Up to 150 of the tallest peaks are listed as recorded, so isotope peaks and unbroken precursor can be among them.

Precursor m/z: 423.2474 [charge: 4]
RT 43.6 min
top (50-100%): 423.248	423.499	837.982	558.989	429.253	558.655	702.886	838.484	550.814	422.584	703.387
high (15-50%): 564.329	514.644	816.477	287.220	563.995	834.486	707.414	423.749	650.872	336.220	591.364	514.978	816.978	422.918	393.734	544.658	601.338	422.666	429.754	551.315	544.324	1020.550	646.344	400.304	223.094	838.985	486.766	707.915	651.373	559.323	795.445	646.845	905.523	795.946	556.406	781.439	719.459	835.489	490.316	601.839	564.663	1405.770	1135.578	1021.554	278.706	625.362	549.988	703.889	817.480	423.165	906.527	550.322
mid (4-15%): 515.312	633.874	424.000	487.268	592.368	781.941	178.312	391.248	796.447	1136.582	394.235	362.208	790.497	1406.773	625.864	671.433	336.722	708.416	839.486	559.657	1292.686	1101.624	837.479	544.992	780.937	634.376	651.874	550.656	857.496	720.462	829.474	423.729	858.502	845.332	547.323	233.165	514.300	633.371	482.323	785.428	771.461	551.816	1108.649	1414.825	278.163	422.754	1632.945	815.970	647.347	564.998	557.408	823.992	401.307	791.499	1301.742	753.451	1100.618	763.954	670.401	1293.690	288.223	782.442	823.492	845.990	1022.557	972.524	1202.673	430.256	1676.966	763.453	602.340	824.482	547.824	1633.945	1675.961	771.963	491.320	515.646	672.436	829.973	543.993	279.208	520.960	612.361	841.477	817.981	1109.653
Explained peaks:
mz,ion
278.163,z2 +KF
391.248,z3 +I
490.316,z4 +V
591.364,z5 +T
719.459,z6 +K
905.523,z8 +AD
1020.550,z9 +D
1135.578,z10 +D
646.344,z11^2 +R
702.886,z12^2 +I
780.937,z13^2 +R
520.960,z13^3
287.220,c2 +IR
400.304,c3 +I
278.706,c4^2 +R
671.433,c5 +D
336.220,c5^2
393.734,c6^2 +D
857.496,c7 +A
429.253,c7^2
972.524,c8 +D
486.766,c8^2
1100.618,c9 +K
601.338,c10^2 +T
650.872,c11^2 +V
707.414,c12^2 +I
771.461,c13^2 +K
514.644,c13^3
592.368,z5+H
720.462,z6+H
835.489,z7+H
906.527,z8+H
1021.554,z9+H
1136.582,z10+H
1292.686,z11+H
1405.770,z12+H
423.248,p^4
563.995,p^3
279.208,c4^2+i
288.223,c2+i
336.722,c5^2+i
394.235,c6^2+i
401.307,c3+i
423.499,p^4+i
423.749,p^4+2i
424.000,p^4+3i
429.754,c7^2+i
430.256,c7^2+2i
487.268,c8^2+i
491.320,z4+i
514.978,c13^3+i
515.312,c13^3+2i
515.646,c13^3+3i
564.329,p^3+i
564.663,p^3+2i
564.998,p^3+3i
601.839,c10^2+i
602.340,c10^2+2i
646.845,z11^2+i
647.347,z11^2+2i
651.373,c11^2+i
651.874,c11^2+2i
672.436,c5+i
703.387,z12^2+i
703.889,z12^2+2i
707.915,c12^2+i
708.416,c12^2+2i
771.963,c13^2+i
858.502,c7+i
1022.557,z9+H+i
1293.690,z11+H+i
1406.773,z12+H+i
Leading candidate: IRIRDDADKTVIKF, confident, 99%
Modified residues: none; Elemental formula: C75H128N22O22; Monoisotopic mass: 1688.9574 Da; Precursor error: +1.9 ppm; Share of listed intensity explained: 55%; Bond coverage: 13 of 13; Taxon: Homo sapiens; Observed mass: 1688.960 Da

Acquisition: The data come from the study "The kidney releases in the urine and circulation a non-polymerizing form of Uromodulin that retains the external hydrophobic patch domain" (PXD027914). The biological material was derived from Homo sapiens. Sample details: method: Orbitrap Fusion Lumos, chymotrypsin digest, EThcD. Enzyme: chymotrypsin. Ions fragmented via EThcD.